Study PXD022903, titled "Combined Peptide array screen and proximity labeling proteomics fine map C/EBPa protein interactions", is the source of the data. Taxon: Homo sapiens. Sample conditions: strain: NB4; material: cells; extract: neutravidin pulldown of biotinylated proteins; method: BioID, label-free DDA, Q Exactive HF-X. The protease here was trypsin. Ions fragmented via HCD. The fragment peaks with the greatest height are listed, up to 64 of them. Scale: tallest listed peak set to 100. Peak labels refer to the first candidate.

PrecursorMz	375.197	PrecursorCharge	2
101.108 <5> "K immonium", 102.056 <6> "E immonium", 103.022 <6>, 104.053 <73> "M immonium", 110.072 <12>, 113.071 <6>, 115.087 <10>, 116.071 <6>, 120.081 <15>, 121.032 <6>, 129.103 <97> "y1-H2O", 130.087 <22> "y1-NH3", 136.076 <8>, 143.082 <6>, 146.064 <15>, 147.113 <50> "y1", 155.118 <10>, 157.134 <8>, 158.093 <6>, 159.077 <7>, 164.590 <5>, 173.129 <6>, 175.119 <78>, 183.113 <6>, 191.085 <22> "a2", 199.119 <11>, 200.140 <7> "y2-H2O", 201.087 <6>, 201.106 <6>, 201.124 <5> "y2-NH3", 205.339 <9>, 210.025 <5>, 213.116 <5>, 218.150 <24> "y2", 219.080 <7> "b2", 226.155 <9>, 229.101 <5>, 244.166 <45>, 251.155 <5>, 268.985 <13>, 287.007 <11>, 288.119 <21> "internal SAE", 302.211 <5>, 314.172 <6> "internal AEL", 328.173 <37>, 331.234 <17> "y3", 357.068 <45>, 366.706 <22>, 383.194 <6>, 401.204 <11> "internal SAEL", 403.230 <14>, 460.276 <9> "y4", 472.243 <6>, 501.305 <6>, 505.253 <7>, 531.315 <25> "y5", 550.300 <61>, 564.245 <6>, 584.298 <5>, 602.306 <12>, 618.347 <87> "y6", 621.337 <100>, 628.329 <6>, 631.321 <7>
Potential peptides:
1) MSAELAK | high
Mods: none
Formula: C31H56N8O11S
Calculated mass: 748.3789 Da
Protein: La-related protein 1 (LARP1, Q6PKG0)
Residues: 671-677
Precursor neutral mass: 748.379 Da
Order not shown by the fragments: none